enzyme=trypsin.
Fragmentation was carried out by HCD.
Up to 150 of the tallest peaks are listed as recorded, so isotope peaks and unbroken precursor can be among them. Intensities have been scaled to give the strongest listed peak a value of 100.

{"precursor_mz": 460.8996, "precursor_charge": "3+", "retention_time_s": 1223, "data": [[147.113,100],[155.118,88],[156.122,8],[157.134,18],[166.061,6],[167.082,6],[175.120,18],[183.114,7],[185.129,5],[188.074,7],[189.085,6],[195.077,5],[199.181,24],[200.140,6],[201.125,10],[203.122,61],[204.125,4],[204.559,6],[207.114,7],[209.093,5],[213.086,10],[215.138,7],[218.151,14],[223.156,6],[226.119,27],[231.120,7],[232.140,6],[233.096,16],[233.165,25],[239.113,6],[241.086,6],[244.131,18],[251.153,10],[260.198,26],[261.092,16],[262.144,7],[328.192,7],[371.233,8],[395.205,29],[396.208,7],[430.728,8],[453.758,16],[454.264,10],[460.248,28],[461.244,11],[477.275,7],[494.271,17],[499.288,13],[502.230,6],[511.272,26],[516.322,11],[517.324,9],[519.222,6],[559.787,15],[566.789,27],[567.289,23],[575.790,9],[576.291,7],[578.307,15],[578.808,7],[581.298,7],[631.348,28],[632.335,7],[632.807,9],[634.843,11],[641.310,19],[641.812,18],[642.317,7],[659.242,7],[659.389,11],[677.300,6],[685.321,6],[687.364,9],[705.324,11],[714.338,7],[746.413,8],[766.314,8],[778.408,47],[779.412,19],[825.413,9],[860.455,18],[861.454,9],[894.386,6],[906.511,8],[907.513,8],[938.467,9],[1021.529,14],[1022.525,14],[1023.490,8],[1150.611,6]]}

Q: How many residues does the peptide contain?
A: Length: 11 residues.

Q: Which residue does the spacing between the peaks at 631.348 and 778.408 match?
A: Observed difference: 147.060. Matching residue: phenylalanine (F). Residue mass: 147.068.

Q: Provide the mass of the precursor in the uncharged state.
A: Evaluating 3 × (m/z − 1.00728) gives 1379.677 Da.

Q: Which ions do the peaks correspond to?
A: 147.113 y1, 260.198 y2, 516.322 y4, 631.348 y5, 778.408 y6, 906.511 y7, 453.758 y7²⁺, 1021.529 y8, 511.272 y8²⁺, 575.790 y9²⁺, 641.310 y10²⁺, 231.120 b2, 371.233 y3-NH3, 499.288 y4-NH3, 566.789 y9-H2O²⁺, 632.807 y10-NH3²⁺, 203.122 a2, 519.222 int FDQQ, 204.125 a2+i, 454.264 y7²⁺+i, 567.289 y9-H2O²⁺+i, 576.291 y9²⁺+i, 641.812 y10²⁺+i, 642.317 y10²⁺+2i, 779.412 y6+i, 907.513 y7+i, 1022.525 y8+i

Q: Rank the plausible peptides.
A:
- VMEDKFDQQIK (99%)

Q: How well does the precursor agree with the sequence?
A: Theoretical m/z = 460.8991, thus error = +1.1 ppm.

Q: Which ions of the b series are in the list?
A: b2.

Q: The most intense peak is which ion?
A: Peak at m/z 147.113, assigned y1: the last residue (K), charge 1+.